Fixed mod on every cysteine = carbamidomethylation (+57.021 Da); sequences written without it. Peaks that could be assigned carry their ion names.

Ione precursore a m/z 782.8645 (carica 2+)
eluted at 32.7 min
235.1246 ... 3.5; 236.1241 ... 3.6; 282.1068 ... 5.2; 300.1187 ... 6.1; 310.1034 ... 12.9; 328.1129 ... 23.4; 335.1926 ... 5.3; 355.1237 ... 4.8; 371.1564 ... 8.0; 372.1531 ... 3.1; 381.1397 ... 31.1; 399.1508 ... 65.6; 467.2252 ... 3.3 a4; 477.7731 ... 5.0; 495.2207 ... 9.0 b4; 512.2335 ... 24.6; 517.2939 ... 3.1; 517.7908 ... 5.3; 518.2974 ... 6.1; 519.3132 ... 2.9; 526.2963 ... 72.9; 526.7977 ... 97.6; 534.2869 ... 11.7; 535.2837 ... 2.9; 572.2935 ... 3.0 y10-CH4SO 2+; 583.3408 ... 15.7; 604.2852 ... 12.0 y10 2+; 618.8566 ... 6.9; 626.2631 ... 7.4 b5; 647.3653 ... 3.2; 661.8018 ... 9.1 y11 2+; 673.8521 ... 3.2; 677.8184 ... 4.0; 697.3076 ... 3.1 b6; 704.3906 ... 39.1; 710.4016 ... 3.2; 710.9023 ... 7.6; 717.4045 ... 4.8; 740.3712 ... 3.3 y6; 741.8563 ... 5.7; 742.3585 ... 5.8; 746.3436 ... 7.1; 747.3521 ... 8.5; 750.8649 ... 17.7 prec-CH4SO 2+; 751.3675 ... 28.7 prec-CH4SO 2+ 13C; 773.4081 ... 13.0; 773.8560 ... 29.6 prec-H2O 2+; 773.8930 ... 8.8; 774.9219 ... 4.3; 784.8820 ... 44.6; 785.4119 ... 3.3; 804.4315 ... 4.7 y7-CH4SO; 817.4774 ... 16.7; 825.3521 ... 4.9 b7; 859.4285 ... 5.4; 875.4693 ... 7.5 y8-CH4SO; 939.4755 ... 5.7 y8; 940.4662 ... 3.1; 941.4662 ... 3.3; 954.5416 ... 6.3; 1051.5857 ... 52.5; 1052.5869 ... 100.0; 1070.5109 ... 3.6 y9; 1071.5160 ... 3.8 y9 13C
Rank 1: ELDHMAQFLAM(ox)SR (confidence 0.90)
Formula: C66H105N19O21S2; Theoretical neutral mass: 1563.7174 Da; Share of listed intensity explained: 17%; Backbone bonds with an ion: 6 of 12; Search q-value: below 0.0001; Protein: Xylose isomerase (xylA, A0A444VT62); Protein positions: 210-222; Measured neutral mass: 1563.714 Da; Order not fixed by the main ion series: E1-L2, F8-R13

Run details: Sample origin: Flavobacterium sp. F52. Conditions of this sample: strain: DSM2064 (UW101); material: whole cells; medium: minimal A medium with xyloglucan. enzyme=trypsin. Spectra were acquired on Orbitrap Fusion.